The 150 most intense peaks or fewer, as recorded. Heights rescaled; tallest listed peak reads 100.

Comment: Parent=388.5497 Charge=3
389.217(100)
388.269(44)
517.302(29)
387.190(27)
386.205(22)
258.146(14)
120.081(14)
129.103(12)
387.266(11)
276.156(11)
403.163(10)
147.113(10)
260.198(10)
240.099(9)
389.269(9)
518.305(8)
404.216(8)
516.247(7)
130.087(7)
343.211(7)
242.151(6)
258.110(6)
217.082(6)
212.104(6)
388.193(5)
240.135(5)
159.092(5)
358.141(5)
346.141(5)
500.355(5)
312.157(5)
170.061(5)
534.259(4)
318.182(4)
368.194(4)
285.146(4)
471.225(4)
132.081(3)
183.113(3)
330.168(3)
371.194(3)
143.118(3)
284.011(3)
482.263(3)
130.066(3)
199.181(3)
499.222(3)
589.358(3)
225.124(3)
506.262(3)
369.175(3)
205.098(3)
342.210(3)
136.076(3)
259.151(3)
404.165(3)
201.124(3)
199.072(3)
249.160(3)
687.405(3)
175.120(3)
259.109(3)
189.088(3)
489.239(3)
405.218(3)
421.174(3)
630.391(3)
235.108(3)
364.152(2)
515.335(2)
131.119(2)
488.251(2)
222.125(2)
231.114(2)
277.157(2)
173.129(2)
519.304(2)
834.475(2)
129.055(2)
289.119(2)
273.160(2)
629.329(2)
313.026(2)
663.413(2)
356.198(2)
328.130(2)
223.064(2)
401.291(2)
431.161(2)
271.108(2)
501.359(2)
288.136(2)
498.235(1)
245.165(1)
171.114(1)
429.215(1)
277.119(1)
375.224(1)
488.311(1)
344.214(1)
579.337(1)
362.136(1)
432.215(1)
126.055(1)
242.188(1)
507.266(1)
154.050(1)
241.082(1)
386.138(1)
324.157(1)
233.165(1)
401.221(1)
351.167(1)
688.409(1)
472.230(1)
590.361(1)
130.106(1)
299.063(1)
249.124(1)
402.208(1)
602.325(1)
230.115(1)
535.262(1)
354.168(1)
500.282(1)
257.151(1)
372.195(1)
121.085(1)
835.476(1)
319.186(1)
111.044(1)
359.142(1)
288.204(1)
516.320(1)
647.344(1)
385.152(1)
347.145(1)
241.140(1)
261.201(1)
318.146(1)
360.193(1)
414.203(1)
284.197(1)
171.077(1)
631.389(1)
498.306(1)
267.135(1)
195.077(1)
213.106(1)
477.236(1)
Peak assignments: 517.302 is y4; 386.205 is y3-H2O; 258.146 is y2-H2O; 120.081 is immonium F; 129.103 is y1-H2O; 276.156 is y2; 147.113 is y1; 518.305 is y4 13C; 404.216 is y3; 516.247 is b5-H2O; 130.087 is y1-NH3; 346.141 is internal SEF-H2O; 312.157 is b3-H2O; 534.259 is b5; 318.182 is internal FGL; 183.113 is b2-H2O; 330.168 is b3; 371.194 is internal IQE; 482.263 is y8²⁺; 506.262 is a5; 259.151 is y2-H2O 13C; 201.124 is b2; 687.405 is y6; 405.218 is y3 13C; 421.174 is internal SEFG; 630.391 is y5; 364.152 is internal SEF; 277.157 is y2 13C; 173.129 is a2; 519.304 is y4 13C2; 834.475 is y7; 629.329 is b6-H2O; 507.266 is a5 13C; 688.409 is y6 13C; 130.106 is y1-H2O 13C; 535.262 is b5 13C; 372.195 is internal IQE 13C; 121.085 is immonium F 13C; 835.476 is y7 13C; 319.186 is internal FGL 13C; 647.344 is b6; 347.145 is internal SEF-H2O 13C; 284.197 is internal GLI; 631.389 is y5 13C; 477.236 is b4
Candidates, best first:
1. LSEFGLIQEK - 99%
Mods: none; Elemental formula: C53H86N12O17; Precursor error: +3.3 ppm; Protein: Complex I assembly factor ACAD9, mitochondrial (ACAD9, Q9H845); Species: Homo sapiens; Neutral mass: 1162.627 Da

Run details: Taxon: Homo sapiens. The peptides result from digestion with trypsin. The fragments were produced by HCD.